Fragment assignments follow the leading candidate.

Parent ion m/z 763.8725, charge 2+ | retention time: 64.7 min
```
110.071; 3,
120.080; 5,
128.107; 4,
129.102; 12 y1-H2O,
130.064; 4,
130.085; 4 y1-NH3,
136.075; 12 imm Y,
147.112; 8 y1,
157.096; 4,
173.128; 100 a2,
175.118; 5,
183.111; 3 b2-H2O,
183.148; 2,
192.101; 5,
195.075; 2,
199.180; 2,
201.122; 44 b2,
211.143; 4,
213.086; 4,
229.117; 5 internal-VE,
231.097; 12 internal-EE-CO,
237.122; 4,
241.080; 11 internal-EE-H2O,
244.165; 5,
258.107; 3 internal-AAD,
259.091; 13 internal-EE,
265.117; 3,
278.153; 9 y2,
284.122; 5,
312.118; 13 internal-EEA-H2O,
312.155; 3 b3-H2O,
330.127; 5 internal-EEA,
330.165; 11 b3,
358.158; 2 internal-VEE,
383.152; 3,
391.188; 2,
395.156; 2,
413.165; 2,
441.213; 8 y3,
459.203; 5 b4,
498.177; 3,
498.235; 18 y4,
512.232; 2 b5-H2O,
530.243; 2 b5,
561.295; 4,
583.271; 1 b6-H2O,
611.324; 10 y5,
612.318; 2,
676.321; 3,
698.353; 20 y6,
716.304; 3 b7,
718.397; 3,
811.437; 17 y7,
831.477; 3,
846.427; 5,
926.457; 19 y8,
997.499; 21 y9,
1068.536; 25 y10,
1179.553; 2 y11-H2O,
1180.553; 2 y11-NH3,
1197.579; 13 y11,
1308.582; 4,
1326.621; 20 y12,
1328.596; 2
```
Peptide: TVEEAADLSLGYMK [almost certain, 99%]
Molecular formula: C66H107N15O24S | Calculated mass: 1525.7334 Da | Precursor mass error: -1.9 ppm | Cleavages seen: 12 of 13 | Protein's organism: Homo sapiens | Precursor neutral mass: 1525.730 Da

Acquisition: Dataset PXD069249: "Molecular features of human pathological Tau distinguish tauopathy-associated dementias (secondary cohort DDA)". The specimen is from Homo sapiens. Pathological Tau was isolated from post-mortem brain tissue of people with different tauopathies to find disease-specific molecular features. This subset compares progressive supranuclear palsy, corticobasal degeneration and Pick's disease in one brain region (Brodmann area 39). Sample conditions: material: brain tissue, Brodmann area 39; extract: sarkosyl-insoluble fraction; clinical group: Pick's disease. The digestion used trypsin. Spectra from Q Exactive HF, fragmentation method HCD.